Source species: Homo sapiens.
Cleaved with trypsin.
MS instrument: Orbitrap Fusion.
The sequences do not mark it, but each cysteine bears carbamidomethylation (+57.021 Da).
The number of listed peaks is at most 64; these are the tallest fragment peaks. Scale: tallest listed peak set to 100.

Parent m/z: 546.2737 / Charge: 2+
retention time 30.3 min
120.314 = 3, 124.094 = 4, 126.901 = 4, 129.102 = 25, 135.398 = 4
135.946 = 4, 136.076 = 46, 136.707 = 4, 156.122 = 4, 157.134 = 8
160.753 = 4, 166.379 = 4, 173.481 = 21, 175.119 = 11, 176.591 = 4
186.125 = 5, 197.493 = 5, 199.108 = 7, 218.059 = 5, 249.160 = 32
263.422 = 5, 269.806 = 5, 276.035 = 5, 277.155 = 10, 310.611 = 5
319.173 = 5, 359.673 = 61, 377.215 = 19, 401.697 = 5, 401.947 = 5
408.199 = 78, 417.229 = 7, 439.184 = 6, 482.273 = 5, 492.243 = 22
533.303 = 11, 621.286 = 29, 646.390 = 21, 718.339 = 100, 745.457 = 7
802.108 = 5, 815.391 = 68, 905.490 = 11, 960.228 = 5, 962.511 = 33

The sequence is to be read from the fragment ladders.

For the precursor at m/z 546.2737 in charge state 2+, the neutral mass is 1090.533 Da.

y ions: C-terminus first, starting mass water plus a proton (19.018):
y1 175.119: +156.101 = R
y3 377.215: +202.096 = a gap (could be A + M, or T + T, in either order)
y4 492.243: +115.028 = D
y5 621.286: +129.043 = E
y6 718.339: +97.053 = P
y7 815.391: +97.052 = P
From the last y ion up to MH+: 276.15 = a gap (could be L/I + Y, in either order)

Combined: [276.15]PPED[202.096]R. These steps give only the mass of each gap.

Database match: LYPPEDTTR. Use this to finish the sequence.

Gap 276.15 -> LY (276.147)
Gap 202.096 -> TT (202.095)
The peptide's calculated mass is 1090.529 Da.

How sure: 0.99
Fragment ions:
- 136.076: Y immonium
- 175.119: y(1)
- 249.160: a(2)
- 277.155: b(2)
- 359.673: y(6)(2+)
- 377.215: y(3)
- 408.199: y(7)(2+)
- 439.184: PPED internal
- 492.243: y(4)
- 621.286: y(5)
- 718.339: y(6)
- 815.391: y(7)